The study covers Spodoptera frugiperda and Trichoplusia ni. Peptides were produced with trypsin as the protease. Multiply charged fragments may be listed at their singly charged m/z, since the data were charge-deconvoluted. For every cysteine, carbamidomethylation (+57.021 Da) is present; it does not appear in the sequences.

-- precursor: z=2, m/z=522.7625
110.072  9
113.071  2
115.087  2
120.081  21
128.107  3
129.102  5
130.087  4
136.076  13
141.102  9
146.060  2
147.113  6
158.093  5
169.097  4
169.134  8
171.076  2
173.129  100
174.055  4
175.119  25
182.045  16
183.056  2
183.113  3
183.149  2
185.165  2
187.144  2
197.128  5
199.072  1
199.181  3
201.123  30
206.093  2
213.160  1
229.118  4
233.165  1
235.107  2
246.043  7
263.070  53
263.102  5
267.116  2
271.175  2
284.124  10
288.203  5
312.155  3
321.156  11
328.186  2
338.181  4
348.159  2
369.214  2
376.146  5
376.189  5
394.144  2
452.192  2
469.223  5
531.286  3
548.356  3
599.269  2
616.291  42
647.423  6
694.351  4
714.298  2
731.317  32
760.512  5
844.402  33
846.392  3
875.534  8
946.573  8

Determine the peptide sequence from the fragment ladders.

With m/z 522.7625 and charge 2+, the precursor has a neutral mass of 1043.510 Da.

y series from the C-terminal end, starting value H2O + H+ (19.018):
y1 175.119: +156.101 = R
y2 338.181: +163.062 = Y
y3 469.223: +131.042 = M
y4 616.291: +147.068 = F
y5 731.317: +115.026 = D
y6 844.402: +113.085 = L/I
Intact peptide (MH+) less the final y ion: 200.12 = possibly L/I + S, or T + V (order not shown)

So far the sequence reads {200.12}LDFMYR, with masses in place of the unread parts. I and L are not distinguished.

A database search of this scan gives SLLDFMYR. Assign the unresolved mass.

The gap of 200.12 is SL, calculated 200.116.
Calculated mass 1043.511 Da; observed 1043.510 Da.

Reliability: confident
Interpreted peaks:
y1	175.119
y2	338.181
y3	469.223
y4	616.291
y5	731.317
y6	844.402
b2	201.123
y1-NH3	158.093
y2-NH3	321.156
y3-NH3	452.192
y4-NH3	599.269
y5-NH3	714.298
b2-H2O	183.113
a2	173.129
int LD	229.118
int DF-CO	235.107
int DF	263.102
int LDF	376.189
int DFM	394.144
imm. F	120.081
imm. Y	136.076